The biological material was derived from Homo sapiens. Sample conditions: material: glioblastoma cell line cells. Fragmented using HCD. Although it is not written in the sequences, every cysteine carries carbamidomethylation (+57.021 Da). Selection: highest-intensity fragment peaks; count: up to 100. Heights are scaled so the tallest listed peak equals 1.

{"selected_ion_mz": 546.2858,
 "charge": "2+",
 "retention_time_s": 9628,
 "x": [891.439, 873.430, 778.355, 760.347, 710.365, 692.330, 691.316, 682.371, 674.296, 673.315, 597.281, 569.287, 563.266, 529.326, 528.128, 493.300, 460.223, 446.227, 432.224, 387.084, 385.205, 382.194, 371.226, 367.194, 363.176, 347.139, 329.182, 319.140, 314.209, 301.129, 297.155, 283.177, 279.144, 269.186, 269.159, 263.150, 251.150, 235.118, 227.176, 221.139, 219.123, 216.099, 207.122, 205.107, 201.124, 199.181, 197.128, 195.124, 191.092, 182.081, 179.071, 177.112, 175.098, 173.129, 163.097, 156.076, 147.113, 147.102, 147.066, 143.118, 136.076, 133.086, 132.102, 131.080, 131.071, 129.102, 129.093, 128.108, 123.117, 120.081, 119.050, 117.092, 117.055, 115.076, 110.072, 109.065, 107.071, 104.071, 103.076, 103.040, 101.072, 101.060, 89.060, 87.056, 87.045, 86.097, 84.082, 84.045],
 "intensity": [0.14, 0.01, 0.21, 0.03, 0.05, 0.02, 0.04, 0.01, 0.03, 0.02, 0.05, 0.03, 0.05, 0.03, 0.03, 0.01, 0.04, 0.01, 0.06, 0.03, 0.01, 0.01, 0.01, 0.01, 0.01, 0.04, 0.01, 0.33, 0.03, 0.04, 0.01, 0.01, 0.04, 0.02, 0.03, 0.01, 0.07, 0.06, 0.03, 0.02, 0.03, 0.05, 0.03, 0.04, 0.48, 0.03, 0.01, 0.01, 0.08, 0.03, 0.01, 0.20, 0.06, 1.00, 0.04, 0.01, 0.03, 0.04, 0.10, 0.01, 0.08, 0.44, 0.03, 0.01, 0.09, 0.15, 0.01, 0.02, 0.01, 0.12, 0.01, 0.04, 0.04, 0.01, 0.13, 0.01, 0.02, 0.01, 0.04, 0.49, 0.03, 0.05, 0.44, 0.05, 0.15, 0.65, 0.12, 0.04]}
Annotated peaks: 182.081 (y1) | 319.140 (y2) | 432.224 (y3) | 563.266 (y4) | 691.316 (y5) | 778.355 (y6) | 891.439 (y7) | 446.227 (y7^2+) | 201.124 (b2) | 314.209 (b3) | 301.129 (y2-H2O) | 674.296 (y5-NH3) | 760.347 (y6-H2O) | 873.430 (y7-H2O) | 173.129 (a2) | 199.181 (int LL-CO) | 216.099 (int SQ) | 227.176 (int LL) | 251.150 (int LH) | 329.182 (int LSQ) | 347.139 (int SQM) | 382.194 (int MLH) | 460.223 (int LSQM) | 84.045 (imm. Q-NH3) | 86.097 (imm. L/I) | 101.072 (imm. Q) | 110.072 (imm. H) | 136.076 (imm. Y)
Proposed sequence: SLLSQMLHY
P(correct): 99%
Mods: none
Chemical formula: C49H78N12O14S
Precursor mass error: +8.2 ppm
Intensity explained: 51%
From protein: Cyclin-dependent kinase 2 (CDK2, P24941)
Protein positions: 261-269
Taxon: Homo sapiens
Observed mass: 1090.557 Da
Order not fixed by the main ion series: S1-L2